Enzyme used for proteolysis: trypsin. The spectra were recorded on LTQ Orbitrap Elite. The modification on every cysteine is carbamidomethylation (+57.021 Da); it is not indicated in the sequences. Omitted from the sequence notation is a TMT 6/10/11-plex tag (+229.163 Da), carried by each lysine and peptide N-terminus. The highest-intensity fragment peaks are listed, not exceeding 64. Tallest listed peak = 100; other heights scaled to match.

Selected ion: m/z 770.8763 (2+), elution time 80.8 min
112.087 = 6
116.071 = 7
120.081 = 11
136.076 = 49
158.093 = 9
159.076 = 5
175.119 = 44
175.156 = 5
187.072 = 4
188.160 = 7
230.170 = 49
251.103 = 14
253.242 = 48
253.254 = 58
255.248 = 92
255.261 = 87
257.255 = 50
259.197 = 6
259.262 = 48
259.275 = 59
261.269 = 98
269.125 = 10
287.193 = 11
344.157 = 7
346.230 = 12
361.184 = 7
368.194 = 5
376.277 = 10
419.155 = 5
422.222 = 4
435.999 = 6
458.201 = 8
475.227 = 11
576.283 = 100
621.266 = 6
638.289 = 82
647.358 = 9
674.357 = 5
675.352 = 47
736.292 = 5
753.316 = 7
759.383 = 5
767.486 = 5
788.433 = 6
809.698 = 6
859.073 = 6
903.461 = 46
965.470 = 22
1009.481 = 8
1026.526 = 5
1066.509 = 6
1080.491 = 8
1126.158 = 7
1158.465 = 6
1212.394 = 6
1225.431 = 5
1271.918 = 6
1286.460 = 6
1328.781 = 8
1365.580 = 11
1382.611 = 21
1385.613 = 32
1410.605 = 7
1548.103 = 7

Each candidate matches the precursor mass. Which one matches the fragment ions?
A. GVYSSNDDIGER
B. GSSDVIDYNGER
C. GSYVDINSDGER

Pick B, GSSDVIDYNGER. Matched fragment ions of the b and y series: 3 for A, 12 for B and 3 for C.

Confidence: high, 99%
Explained peaks:
- 175.119: y1
- 361.184: y3
- 475.227: y4
- 638.289: y5
- 753.316: y6
- 965.470: y8
- 1080.491: y9
- 287.193: b1
- 576.283: b4
- 675.352: b5
- 788.433: b6
- 903.461: b7
- 158.093: y1-NH3
- 344.157: y3-NH3
- 458.201: y4-NH3
- 621.266: y5-NH3
- 736.292: y6-NH3
- 259.197: a1
- 346.230: a2
- 647.358: a5
- 112.087: R-NH3 immonium
- 136.076: Y immonium
- 230.170: cleaved tag